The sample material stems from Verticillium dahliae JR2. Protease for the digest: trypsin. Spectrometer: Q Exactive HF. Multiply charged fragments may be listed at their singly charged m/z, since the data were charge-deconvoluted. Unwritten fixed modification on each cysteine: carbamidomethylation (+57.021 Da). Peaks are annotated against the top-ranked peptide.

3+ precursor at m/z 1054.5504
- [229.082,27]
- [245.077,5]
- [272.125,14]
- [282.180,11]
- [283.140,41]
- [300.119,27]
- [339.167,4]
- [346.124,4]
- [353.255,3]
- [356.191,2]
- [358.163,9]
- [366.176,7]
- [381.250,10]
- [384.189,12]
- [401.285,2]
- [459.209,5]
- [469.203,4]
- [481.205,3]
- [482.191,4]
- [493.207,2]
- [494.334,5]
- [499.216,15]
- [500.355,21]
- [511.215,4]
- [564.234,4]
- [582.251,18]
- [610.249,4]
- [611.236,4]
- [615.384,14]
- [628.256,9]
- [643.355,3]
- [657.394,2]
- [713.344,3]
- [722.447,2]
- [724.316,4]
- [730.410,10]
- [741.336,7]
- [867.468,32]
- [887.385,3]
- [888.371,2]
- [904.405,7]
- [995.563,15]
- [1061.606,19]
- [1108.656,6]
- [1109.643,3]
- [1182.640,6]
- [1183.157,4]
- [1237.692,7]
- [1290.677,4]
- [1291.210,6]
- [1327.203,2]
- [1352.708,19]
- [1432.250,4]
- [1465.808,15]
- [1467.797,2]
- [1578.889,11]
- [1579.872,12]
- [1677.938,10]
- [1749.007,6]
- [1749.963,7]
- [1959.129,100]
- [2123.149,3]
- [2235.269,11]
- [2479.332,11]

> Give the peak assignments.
{"401.285": "y3", "500.355": "y4", "615.384": "y5", "730.410": "y6", "867.468": "y7", "995.563": "y8", "1108.656": "y9", "1237.692": "y10", "1352.708": "y11", "1465.808": "y12", "1578.889": "y13", "1677.938": "y14", "1749.007": "y15", "1959.129": "y17", "1061.606": "y18(2+)", "2235.269": "y19", "2479.332": "y21", "229.082": "b2", "300.119": "b3", "511.215": "b5", "582.251": "b6", "1109.643": "y19-NH3(2+)", "493.207": "b5-H2O", "564.234": "b6-H2O", "272.125": "a3", "245.077": "internal DE", "282.180": "internal PIA", "283.140": "internal APN", "346.124": "internal TDE", "358.163": "internal DEL", "381.250": "internal PIAV", "384.189": "internal PNAT", "459.209": "internal TDEL", "494.334": "internal PIAVL", "499.216": "internal PNATD", "628.256": "internal PNATDE"}

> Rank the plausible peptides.
(+42.01)-ADAPNATDELYPIAVLIDELKHDDVLLR
Probability: 99%
Runners-up: none in contention

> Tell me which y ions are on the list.
y3, y4, y5, y6, y7, y8, y9, y10, y11, y12, y13, y14, y15, y17, y18, y19 and y21.